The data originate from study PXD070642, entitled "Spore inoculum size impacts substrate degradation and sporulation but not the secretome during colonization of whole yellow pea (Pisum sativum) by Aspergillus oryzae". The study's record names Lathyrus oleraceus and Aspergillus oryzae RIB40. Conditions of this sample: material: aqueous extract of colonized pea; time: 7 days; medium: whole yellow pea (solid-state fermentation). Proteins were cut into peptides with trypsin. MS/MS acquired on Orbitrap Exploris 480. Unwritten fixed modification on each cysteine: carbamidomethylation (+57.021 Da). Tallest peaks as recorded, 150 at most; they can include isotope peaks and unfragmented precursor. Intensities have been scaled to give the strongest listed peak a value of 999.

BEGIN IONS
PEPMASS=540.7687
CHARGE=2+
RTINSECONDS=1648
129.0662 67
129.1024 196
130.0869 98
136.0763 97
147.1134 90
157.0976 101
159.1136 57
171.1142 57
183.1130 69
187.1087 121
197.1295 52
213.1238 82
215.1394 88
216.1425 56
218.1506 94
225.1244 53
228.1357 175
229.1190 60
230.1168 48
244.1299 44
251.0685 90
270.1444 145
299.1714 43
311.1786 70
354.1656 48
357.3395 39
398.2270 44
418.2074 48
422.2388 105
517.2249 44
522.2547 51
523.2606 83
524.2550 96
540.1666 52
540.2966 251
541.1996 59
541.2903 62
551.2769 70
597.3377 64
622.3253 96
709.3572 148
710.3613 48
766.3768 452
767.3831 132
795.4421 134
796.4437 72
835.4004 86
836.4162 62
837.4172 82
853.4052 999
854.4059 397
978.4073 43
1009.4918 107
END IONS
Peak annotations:
| m/z | ion |
|---|---|
| 129.0662 | b2 |
| 129.1024 | y1-H2O |
| 130.0869 | y1-NH3 |
| 147.1134 | y1 |
| 157.0976 | internal GV |
| 159.1136 | internal VS-CO |
| 187.1087 | internal VS |
| 218.1506 | y2 |
| 228.1357 | b3 |
| 244.1299 | internal GVS |
| 418.2074 | y9-H2O++ |
| 422.2388 | y4 |
| 551.2769 | y5 |
| 622.3253 | y6 |
| 709.3572 | y7 |
| 710.3613 | y7 isotope |
| 766.3768 | y8 |
| 767.3831 | y8 isotope |
| 835.4004 | y9-H2O |
| 853.4052 | y9 |
| 854.4059 | y9 isotope |
| 1009.4918 | y11 |
Likeliest peptide: AGVSGSAEGFAK, 99%
Modified residues: none
Elemental formula: C46H73N13O17
Calculated mass: 1079.5247 Da
Error: -1.7 ppm
Bonds covered: 10 of 11
Source protein: Pectin lyase 1 (pel1, Q2TWM1)
Protein positions: 21-32
Species: Aspergillus oryzae
Measured neutral mass: 1079.523 Da
Cleavage: one end was not made by the enzyme
Residues the ladder does not order: G9-F10